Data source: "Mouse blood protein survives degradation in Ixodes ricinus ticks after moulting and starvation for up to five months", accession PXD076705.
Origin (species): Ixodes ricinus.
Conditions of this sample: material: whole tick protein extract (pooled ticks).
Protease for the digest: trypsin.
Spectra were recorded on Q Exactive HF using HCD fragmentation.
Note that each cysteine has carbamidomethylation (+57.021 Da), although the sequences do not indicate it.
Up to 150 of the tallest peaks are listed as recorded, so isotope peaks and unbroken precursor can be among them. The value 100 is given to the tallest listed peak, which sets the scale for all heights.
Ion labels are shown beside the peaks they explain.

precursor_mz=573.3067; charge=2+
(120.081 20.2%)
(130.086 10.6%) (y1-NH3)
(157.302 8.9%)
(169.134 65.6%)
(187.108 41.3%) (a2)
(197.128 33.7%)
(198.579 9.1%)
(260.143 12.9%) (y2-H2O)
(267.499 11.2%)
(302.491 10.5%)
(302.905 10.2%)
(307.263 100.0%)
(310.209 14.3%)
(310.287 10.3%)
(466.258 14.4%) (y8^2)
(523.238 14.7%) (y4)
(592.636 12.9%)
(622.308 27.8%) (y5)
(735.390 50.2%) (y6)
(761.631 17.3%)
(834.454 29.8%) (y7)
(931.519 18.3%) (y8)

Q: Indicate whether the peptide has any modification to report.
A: Negative.

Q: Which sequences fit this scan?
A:
1. DVPVLVNMMK [99%]

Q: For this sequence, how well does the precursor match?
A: We calculate m/z 573.3065, so the error is +0.4 ppm.

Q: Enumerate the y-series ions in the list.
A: y4, y5, y6, y7 and y8.

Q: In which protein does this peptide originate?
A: Pyruvate kinase (A0A6B0VCN2), residues 50 to 59; it is shared, with other genes numbering 1.

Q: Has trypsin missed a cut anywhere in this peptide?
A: Missed sites: 0.